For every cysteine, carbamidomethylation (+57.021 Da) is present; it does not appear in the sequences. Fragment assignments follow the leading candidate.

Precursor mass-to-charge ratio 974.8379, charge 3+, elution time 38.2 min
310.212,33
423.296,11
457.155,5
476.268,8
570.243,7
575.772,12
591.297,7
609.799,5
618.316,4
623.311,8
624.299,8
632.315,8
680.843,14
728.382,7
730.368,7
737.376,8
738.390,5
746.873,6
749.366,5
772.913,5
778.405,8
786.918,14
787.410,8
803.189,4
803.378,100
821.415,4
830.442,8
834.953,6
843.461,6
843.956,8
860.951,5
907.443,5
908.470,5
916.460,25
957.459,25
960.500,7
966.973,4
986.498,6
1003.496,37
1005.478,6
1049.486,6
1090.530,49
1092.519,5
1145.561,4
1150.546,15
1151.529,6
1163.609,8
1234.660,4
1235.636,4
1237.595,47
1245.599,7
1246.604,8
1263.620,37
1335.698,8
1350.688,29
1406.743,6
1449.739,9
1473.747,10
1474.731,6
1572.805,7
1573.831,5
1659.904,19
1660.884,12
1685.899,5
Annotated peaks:
- 476.268: y4
- 591.297: y5 +D
- 803.378: y7 +PD
- 916.460: y8 +L
- 1003.496: y9 +S
- 1090.530: y10 +S
- 1237.595: y11 +F
- 1350.688: y12 +L
- 1449.739: y13 +V
- 1659.904: y15 +PI
- 830.442: y15(2+)
- 907.443: b8
- 1150.546: b10 +QD
- 575.772: b10(2+)
- 1263.620: b11 +I
- 632.315: b11(2+)
- 680.843: b12(2+) +P
- 1473.747: b13 +I
- 737.376: b13(2+)
- 1572.805: b14 +V
- 786.918: b14(2+)
- 1685.899: b15 +L
- 843.461: b15(2+)
- 960.500: b17(2+) +FS
- 772.913: y14-18(2+)
- 1245.599: b11-18
- 1246.604: b11-17
- 623.311: b11-18(2+)
- 728.382: b13-18(2+)
- 778.405: b14-17(2+)
- 834.953: b15-17(2+)
- 908.470: b16-17(2+)
- 310.212: int(PIV)
- 423.296: int(IPIV)
- 457.155: int(PDDE)
- 570.243: int(PDDEL)
- 843.956: b15(2+) iso1
Top candidate: TLKNEYGTQDIPIVLFSSLPDDELSK
Probability: 0.99
PTMs: none
Theoretical neutral mass: 2921.4910 Da
Mass error: +0.3 ppm
Matched intensity: 77%
Bonds covered: 13 of 25
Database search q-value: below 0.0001
Protein match: Response regulator (MXAN_5688, Q1D0J7)
Position in protein: 69-94
Order taken from the database: T1-T8, Q9-D10, P20-D21, E23-K26

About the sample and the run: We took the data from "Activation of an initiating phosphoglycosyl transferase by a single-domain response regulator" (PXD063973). The sample was taken from Myxococcus xanthus DK 1622. The study asks how the phosphorylated single-domain response regulator EpsW activates exopolysaccharide biosynthesis in Myxococcus xanthus. It compares whole-cell proteomes of an epsW deletion mutant and wild type, and uses MiniTurbo proximity labelling (mTurbo-EpsW versus an sfGFP-mTurbo control) in wild type, difE and difD difG mutant backgrounds to find EpsW interaction partners. Recorded for this sample: strain: DK1622 background; material: cells. Peptides were generated by digestion with trypsin. Mass spectrometer: Orbitrap Exploris 480. Fragmentation method: HCD.